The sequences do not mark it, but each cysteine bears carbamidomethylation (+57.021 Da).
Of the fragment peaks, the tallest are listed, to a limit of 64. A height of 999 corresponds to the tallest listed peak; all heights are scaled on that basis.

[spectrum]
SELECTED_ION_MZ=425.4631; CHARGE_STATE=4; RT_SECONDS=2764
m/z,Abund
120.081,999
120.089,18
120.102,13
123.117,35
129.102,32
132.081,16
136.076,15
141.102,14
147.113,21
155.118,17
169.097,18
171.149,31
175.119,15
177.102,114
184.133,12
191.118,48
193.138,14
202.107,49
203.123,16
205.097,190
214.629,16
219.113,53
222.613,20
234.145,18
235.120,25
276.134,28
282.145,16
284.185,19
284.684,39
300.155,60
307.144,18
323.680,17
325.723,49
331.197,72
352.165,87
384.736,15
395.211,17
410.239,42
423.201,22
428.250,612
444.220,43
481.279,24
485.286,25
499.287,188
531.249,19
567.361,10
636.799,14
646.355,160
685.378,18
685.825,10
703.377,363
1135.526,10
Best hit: VVMPHFDVDKSPGDR [fairly confident]
Error: +2.2 ppm
Matched intensity: 30%
Backbone bonds with an ion: 5 of 14
Source protein: Mannitol 1-phosphate dehydrogenase (MPDH1, D7FMJ8)
Residues: 252-266
Organism: Ectocarpus siliculosus
Order not fixed by the main ion series: V1-P4, F6-K10, P12-D14
Labelled peaks:
175.119: y1 +R
444.220: y4 +PGD
222.613: y4^2
531.249: y5 +S
1135.526: y10
636.799: y11^2 +H
171.149: a2
120.081: immonium F
Probably co-isolated: FGFAPPSK [z=2] - y1 147.113, b2 205.097, y2 234.145, y3 331.197, b3 352.165, b4 423.201, y4 428.250, y5 499.287, y6 646.355, y7 703.377

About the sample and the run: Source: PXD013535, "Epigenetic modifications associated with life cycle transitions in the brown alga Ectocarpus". This sample is of Ectocarpus siliculosus origin. The protease here was trypsin. Setup: Q Exactive HF-X, HCD.